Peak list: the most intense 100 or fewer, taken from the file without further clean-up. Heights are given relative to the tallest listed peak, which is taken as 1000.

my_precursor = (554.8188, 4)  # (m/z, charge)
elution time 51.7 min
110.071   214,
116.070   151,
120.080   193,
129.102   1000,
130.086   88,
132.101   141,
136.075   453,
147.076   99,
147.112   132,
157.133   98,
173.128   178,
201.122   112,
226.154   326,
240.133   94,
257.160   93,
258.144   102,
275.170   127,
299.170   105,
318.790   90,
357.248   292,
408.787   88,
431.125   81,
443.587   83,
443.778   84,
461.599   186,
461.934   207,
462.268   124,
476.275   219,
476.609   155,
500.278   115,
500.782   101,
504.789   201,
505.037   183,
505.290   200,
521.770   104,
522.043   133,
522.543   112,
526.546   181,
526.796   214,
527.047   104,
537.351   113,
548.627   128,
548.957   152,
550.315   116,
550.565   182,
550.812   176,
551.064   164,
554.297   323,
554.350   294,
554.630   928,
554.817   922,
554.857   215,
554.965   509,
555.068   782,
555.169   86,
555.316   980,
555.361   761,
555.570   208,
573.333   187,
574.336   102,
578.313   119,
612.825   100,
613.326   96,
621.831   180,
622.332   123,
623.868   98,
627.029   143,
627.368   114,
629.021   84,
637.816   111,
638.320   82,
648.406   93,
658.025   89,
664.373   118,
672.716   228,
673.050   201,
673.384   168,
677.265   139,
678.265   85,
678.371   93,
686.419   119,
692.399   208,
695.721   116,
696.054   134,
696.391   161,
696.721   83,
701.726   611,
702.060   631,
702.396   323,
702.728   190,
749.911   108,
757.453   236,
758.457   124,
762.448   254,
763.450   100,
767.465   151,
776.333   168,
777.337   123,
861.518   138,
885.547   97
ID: LSHLRQYEKSIVNYKPKI
P(correct): 0.99
Chemical formula: C102H166N28O27
Calculated monoisotopic mass: 2215.2477 Da
Precursor mass error: -0.7 ppm
Matched intensity: 50%
Bond coverage: 10 of 17
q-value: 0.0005
Protein: Alpha-actinin-1 (ACTN1, P12814)
Position in protein: 668-685
Taxon: Homo sapiens
Measured neutral mass: 2215.246 Da
Residues whose order the peaks leave open: L4-K9, Y14-K15, P16-K17
Marked peaks: 110.071 = immonium H | 132.101 = y1 | 136.075 = immonium Y | 173.128 = a2 | 201.122 = b2 | 357.248 = y3 | 504.789 = y16^4 | 505.037 = y16^4 M+1 | 505.290 = y16^4 M+2 | 526.546 = y17^4 | 526.796 = y17^4 M+1 | 527.047 = y17^4 M+2 | 550.315 = precursor-18^4 | 550.565 = precursor-17^4 | 550.812 = precursor-17^4 M+1 | 551.064 = precursor-17^4 M+2 | 554.817 = precursor^4 | 555.068 = precursor^4 M+1 | 555.316 = precursor^4 M+2 | 555.570 = precursor^4 M+3 | 578.313 = b9^2 | 612.825 = b10-18^2 | 613.326 = b10-18^2 M+1 | 621.831 = b10^2 | 622.332 = b10^2 M+1 | 627.029 = y15^3 | 627.368 = y15^3 M+1 | 648.406 = y5 | 672.716 = y16^3 | 673.050 = y16^3 M+1 | 673.384 = y16^3 M+2 | 678.371 = b11^2 | 695.721 = b17^3 | 696.054 = b17^3 M+1 | 696.391 = b17^3 M+2 | 696.721 = b17^3 M+3 | 701.726 = y17^3 | 702.060 = y17^3 M+1 | 702.396 = y17^3 M+2 | 702.728 = y17^3 M+3 | 762.448 = y6 | 763.450 = y6 M+1 | 861.518 = y7
Further peaks fit a co-eluting peptide: YDHNFVKAINAIQK (3+), giving 147.112 = y1 | 275.170 = y2 | 573.333 = y5 | 677.265 = b5 | 686.419 = y6 | 757.453 = y7 | 776.333 = b6 | 885.547 = y8

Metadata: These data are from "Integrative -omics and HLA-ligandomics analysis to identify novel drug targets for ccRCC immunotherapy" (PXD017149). Sample species: Homo sapiens. The sample: material: tumor tissue; clinical group: clear cell renal cell carcinoma; extract: HLA class II peptides (Tü39 and L243 immunoprecipitation). Digestion protocol: none (no protease). Measured on LTQ Orbitrap (HCD).